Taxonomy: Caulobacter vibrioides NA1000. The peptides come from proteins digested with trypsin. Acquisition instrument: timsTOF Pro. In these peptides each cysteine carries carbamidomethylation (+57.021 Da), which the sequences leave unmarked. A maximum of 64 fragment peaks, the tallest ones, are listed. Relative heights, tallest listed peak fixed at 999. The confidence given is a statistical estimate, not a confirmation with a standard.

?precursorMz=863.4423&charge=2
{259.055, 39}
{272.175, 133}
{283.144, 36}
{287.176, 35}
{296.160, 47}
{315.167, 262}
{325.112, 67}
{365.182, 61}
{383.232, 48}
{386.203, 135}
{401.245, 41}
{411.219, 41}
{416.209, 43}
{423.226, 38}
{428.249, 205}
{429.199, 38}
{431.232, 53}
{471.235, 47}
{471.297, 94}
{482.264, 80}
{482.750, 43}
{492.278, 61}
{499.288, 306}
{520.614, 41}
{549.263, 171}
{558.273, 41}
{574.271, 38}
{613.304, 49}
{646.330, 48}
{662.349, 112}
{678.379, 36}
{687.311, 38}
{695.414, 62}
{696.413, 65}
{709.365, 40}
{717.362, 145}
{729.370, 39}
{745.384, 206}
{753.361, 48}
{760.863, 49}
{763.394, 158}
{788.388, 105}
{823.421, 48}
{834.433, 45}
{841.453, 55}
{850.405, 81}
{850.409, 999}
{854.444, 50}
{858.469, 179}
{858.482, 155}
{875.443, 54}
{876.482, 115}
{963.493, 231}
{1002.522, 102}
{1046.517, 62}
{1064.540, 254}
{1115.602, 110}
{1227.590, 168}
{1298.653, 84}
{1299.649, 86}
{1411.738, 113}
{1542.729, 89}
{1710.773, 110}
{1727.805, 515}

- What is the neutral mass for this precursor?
  A neutral mass of 1724.870 Da follows from (m/z − 1.00728) × 2.

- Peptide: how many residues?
  Residues: 16.

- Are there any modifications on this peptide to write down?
  None.

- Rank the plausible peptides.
  SNILAYTLPGFATSDR
Match probability: 0.99

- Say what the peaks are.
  {"287.176": "a3", "315.167": "b3", "411.219": "b4-NH3", "428.249": "b4", "482.264": "b5-NH3", "499.288": "b5", "549.263": "y5", "662.349": "b6", "745.384": "b7-H2O", "753.361": "y7", "763.394": "b7", "850.405": "y8", "854.444": "parent-H2O²⁺", "858.469": "b8-H2O", "876.482": "b8", "963.493": "y9", "1046.517": "y10-H2O", "1064.540": "y10", "1227.590": "y11", "1298.653": "y12", "1299.649": "y12 13C", "1411.738": "y13"}

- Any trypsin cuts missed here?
  None present.

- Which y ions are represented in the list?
  y5, y7, y8, y9, y10, y11, y12 and y13.

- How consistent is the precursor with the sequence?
  From the calculated m/z, 863.4440, an error of -1.9 ppm follows.

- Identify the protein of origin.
  Glutamine-dependent NAD(+) synthetase (nadE, A0A0H3CE54), residues 395 to 410.